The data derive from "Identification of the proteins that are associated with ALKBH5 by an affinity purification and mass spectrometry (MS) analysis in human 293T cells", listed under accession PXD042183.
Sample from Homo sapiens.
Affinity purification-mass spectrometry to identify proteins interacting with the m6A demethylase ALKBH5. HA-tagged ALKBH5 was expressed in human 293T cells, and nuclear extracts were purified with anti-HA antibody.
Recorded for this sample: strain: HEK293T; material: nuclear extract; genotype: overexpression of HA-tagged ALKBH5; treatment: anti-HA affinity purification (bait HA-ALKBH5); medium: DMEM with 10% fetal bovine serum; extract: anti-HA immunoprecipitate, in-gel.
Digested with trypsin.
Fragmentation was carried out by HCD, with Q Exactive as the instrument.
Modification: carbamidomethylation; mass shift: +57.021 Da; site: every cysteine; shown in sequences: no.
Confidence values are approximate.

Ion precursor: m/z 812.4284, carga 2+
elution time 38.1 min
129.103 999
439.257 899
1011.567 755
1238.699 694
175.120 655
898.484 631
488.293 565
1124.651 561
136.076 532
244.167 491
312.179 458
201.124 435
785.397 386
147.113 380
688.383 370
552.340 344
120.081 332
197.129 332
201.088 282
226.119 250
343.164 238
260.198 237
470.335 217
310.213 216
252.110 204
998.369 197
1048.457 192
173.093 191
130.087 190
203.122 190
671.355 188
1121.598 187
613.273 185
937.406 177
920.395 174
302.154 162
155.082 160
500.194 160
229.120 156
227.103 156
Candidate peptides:
#1 M(+15.99)THNLLLNYGLYR | 0.99
Formula: C73H114N20O20S; Precursor error: +11.3 ppm; Explained intensity: 35%; Precursor neutral mass: 1622.842 Da; Order not shown by the fragments: M1-T2, Y9-Y12
Peak annotations:
129.103 999 <none>
439.257 899 <none>
1011.567 755 <y8>
1238.699 694 <y10>
175.120 655 <y1>
898.484 631 <y7>
488.293 565 <none>
1124.651 561 <y9>
136.076 532 <imm(Y)>
244.167 491 <none>
312.179 458 <none>
201.124 435 <none>
785.397 386 <y6>
147.113 380 <none>
688.383 370 <y11^2+>
552.340 344 <none>
120.081 332 <none>
197.129 332 <none>
201.088 282 <none>
226.119 250 <none>
343.164 238 <none>
260.198 237 <none>
470.335 217 <none>
310.213 216 <none>
252.110 204 <none>
998.369 197 <none>
1048.457 192 <none>
173.093 191 <none>
130.087 190 <none>
203.122 190 <none>
671.355 188 <y5>
1121.598 187 <none>
613.273 185 <none>
937.406 177 <none>
920.395 174 <none>
302.154 162 <none>
155.082 160 <none>
500.194 160 <b4>
229.120 156 <none>
227.103 156 <none>